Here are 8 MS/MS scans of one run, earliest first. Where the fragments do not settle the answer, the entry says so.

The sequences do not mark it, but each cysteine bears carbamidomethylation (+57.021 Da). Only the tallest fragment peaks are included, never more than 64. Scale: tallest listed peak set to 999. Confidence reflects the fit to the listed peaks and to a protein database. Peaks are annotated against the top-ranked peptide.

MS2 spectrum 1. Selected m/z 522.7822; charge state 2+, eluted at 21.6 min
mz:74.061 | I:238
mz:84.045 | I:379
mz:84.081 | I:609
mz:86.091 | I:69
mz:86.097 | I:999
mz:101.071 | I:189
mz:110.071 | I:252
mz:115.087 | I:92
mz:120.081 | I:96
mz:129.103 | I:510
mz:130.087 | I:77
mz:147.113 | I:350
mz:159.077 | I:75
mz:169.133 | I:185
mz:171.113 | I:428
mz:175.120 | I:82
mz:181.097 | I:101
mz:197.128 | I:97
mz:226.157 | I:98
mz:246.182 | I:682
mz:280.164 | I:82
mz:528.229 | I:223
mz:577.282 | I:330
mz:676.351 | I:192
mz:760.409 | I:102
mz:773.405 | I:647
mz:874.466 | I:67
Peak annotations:
  147.113 y1+
  246.182 y2+
  577.282 y5+
  676.351 y6+
  773.405 y7+
  171.113 b2+
  129.103 y1-H2O+
  130.087 y1-NH3+
  159.077 internal-GT
  169.133 internal-PV-CO
  197.128 internal-PV
  528.229 internal-PVSED
  74.061 imm T
  84.045 imm E-H2O
  84.081 imm K-NH3
  86.097 imm L/I
Call: LGTPVSEDVK (0.55) / LGTPVTDDVK (0.40)
Different peptides fit this precursor.
Measured neutral mass: 1043.550 Da

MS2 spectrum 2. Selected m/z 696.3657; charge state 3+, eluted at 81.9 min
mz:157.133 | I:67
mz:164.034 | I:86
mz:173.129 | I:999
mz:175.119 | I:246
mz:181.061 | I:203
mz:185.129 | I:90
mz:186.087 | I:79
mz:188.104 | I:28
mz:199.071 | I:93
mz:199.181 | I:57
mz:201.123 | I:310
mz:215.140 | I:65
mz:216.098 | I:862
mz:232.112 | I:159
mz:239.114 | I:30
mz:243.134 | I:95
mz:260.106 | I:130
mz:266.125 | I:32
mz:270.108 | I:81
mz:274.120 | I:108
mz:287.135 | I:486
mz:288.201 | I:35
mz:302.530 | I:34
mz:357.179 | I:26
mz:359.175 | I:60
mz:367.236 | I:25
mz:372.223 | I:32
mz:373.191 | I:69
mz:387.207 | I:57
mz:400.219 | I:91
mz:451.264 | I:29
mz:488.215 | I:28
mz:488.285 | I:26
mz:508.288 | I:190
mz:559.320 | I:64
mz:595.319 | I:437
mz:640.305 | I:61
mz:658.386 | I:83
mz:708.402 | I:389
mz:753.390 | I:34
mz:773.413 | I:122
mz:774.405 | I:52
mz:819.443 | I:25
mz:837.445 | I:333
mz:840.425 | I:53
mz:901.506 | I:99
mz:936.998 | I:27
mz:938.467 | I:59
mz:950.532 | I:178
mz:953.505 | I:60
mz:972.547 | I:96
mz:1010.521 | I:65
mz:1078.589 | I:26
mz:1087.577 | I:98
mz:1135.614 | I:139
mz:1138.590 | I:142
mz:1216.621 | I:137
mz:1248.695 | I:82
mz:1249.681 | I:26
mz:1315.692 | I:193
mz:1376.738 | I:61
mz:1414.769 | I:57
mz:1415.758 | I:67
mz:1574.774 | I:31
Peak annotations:
  175.119 y1+
  488.285 y4+
  559.320 y5+
  658.386 y6+
  773.413 y7+
  387.207 y7++
  901.506 y8+
  451.264 y8++
  972.547 y9+
  1087.577 y10+
  1216.621 y11+
  1315.692 y12+
  1414.769 y13+
  1574.774 y14+
  216.098 b2+
  287.135 b3+
  400.219 b4+
  199.071 b2-NH3+
  270.108 b3-NH3+
  188.104 a2+
  372.223 a4+
  357.179 internal-DVAA
  359.175 internal-CVV
  373.191 internal-ICV
  488.215 internal-CVVE
Call: SQALICVVEDAKDVAAIER (0.99)
Chemical formula: C88H151N25O31S | Calculated monoisotopic mass: 2086.0729 Da | Measured neutral mass: 2086.075 Da | Stretches of unproven order: S1-Q2, A16-E18

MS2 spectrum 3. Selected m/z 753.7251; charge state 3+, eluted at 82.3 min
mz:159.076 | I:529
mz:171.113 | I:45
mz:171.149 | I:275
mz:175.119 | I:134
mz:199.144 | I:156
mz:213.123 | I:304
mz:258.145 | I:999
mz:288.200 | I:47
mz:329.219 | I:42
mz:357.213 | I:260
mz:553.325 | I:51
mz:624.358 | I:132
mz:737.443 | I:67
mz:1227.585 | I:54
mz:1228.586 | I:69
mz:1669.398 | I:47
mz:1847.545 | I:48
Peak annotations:
  175.119 y1+
  288.200 y2+
  553.325 y4+
  624.358 y5+
  737.443 y6+
  159.076 b2+
  258.145 b3+
  357.213 b4+
  329.219 a4+
  171.113 internal-AV
  171.149 internal-VV-CO
  199.144 internal-VV
Call: SAVVVDAEDRFTTMLAHQLR (0.90)
Chemical formula: C97H159N29O31S | Calculated monoisotopic mass: 2258.1478 Da | Measured neutral mass: 2258.153 Da | Stretches of unproven order: S1-A2, V5-M14, H17-Q18

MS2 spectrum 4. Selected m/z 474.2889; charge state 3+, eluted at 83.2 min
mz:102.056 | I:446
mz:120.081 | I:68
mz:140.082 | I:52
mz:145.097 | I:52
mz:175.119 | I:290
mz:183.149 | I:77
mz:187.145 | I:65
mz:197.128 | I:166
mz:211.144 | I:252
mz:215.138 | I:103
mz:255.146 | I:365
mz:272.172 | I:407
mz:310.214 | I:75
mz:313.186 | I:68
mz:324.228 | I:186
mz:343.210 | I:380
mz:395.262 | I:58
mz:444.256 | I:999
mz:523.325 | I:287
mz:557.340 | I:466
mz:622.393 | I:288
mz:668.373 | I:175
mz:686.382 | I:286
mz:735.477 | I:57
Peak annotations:
  175.119 y1+
  272.172 y2+
  343.210 y3+
  444.256 y4+
  557.340 y5+
  686.382 y6+
  197.128 b2+
  310.214 b3+
  622.393 b7+
  735.477 b8+
  255.146 y2-NH3+
  668.373 y6-H2O+
  183.149 internal-PI-CO
  187.145 internal-LT-CO
  211.144 internal-PI
  215.138 internal-LT
  313.186 internal-IAGA
  324.228 internal-PII
  395.262 internal-PIIA
  523.325 internal-PIIAGA
  102.056 imm E
Call: VPIIAGAIELTAPR (0.99)
Chemical formula: C65H113N17O18 | Calculated monoisotopic mass: 1419.8449 Da | Measured neutral mass: 1419.845 Da | Stretches of unproven order: V1-P2, I4-A7

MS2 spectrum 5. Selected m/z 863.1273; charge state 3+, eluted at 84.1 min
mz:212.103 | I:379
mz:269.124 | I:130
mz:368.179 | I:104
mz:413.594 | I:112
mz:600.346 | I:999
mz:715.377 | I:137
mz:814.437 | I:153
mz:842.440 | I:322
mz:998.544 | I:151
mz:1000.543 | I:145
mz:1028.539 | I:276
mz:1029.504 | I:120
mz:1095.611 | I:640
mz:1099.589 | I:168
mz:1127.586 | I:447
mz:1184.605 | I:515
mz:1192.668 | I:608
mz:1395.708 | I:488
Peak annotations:
  600.346 y6+
  715.377 y7+
  814.437 y8+
  998.544 y10+
  1095.611 y11+
  1192.668 y12+
  842.440 b8+
  1127.586 b10+
  1184.605 b11+
  1395.708 b13+
  1000.543 y20-NH3++
  1099.589 a10+
  212.103 internal-PN
  269.124 internal-GPN
Call: GEDRLTVAWVGPNPPLAVDPTGAVR (0.90)
Chemical formula: C115H183N33O35 | Calculated monoisotopic mass: 2586.3554 Da | Measured neutral mass: 2586.360 Da | Stretches of unproven order: G1-A8, W9-V10, P12-N13, L16-A17, P20-R25

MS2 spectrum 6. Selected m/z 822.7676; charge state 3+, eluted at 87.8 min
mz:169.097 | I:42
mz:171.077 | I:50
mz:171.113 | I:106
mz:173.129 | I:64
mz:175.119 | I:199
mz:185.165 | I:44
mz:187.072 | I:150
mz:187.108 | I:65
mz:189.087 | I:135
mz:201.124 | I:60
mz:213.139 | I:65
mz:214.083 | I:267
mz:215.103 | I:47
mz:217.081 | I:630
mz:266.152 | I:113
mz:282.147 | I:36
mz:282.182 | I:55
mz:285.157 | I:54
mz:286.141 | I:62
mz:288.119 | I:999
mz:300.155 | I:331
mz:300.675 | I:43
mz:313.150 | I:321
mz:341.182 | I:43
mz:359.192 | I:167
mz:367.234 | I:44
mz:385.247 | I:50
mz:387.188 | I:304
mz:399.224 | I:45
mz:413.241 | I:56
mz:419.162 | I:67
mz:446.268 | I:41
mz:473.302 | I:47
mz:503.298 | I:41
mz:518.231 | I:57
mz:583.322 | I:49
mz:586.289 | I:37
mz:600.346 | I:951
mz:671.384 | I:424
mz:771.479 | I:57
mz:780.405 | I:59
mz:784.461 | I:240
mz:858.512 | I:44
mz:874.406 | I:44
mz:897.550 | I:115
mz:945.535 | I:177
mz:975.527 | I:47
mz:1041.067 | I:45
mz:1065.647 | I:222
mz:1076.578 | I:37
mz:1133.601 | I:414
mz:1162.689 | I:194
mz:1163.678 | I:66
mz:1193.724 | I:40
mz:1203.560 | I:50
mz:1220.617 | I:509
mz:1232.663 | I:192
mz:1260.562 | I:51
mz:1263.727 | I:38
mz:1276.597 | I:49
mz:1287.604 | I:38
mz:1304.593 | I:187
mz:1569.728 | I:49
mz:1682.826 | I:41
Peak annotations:
  175.119 y1+
  446.268 y4+
  503.298 y5+
  600.346 y6+
  300.675 y6++
  671.384 y7+
  784.461 y8+
  897.550 y9+
  1065.647 y11+
  1162.689 y12+
  1263.727 y13+
  217.081 b2+
  288.119 b3+
  387.188 b4+
  518.231 b5+
  1203.560 b10+
  1304.593 b11+
  1569.728 b14+
  1682.826 b15+
  583.322 y6-NH3+
  189.087 a2+
  359.192 a4+
  1276.597 a11+
  169.097 internal-PA
  171.113 internal-AV
  173.129 internal-TV-CO
  201.124 internal-TV
  266.152 internal-PPA
  282.182 internal-PAL
  286.141 internal-DAV
Call: TDAVMWDIDRTPPALLAPGATVR (0.99)
Chemical formula: C109H176N30O33S | Calculated monoisotopic mass: 2465.2737 Da | Measured neutral mass: 2465.281 Da | Stretches of unproven order: T1-D2, W6-R10, P13-A14, A20-V22
Likely co-fragmented peptide: EGLLVGMSSGAAVAAALK [z=2] - b2+ 187.072, b3+ 300.155, b4+ 413.241, y11+ 945.535, y12+ 1076.578, y13+ 1133.601, y14+ 1232.663

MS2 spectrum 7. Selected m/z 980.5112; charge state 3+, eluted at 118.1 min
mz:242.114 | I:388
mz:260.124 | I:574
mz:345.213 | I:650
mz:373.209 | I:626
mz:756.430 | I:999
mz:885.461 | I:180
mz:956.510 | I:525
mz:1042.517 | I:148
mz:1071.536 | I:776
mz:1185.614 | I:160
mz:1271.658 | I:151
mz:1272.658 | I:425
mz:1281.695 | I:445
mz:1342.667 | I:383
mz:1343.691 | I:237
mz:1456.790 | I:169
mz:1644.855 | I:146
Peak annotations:
  756.430 y6+
  885.461 y7+
  956.510 y8+
  1071.536 y9+
  1271.658 y11+
  260.124 b3+
  373.209 b4+
  1342.667 b14+
  242.114 b3-H2O+
  345.213 a4+
Call: TTGIPLSVTSAAENAAIASLDAEPELLER (0.90)
Chemical formula: C126H211N33O47 | Calculated monoisotopic mass: 2938.5135 Da | Measured neutral mass: 2938.512 Da | Stretches of unproven order: T1-G3, P5-N14, A15-A18, S19-L20, P24-R29

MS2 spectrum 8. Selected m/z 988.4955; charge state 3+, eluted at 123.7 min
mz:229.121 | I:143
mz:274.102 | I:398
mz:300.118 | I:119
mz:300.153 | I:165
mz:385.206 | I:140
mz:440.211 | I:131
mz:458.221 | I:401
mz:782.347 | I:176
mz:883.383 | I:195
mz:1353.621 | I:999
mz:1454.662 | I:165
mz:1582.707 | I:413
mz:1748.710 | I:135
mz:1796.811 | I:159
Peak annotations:
  782.347 y6+
  883.383 y7+
  1353.621 y11+
  1454.662 y12+
  1582.707 y14+
  1796.811 y16+
  274.102 b3+
  458.221 b5+
  440.211 b5-H2O+
  300.153 internal-DLA
  385.206 internal-EALA
Call: ASDLALVEALALDVGATPLEMTPEEHDR (0.90)
Chemical formula: C127H207N33O46S | Calculated monoisotopic mass: 2962.4594 Da | Measured neutral mass: 2962.465 Da | Stretches of unproven order: A1-D3, L4-A5, L6-L12, D13-V14, G15-A16, P18-M21, P23-R28

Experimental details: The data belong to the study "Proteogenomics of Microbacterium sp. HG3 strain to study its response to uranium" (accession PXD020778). Taxonomy: Microbacterium sp. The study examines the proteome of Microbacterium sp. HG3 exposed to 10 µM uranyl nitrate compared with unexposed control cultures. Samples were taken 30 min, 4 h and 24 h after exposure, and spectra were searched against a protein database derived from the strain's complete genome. Recorded for this sample: strain: HG3. The proteins had been digested by trypsin. Which instrument? Q Exactive HF.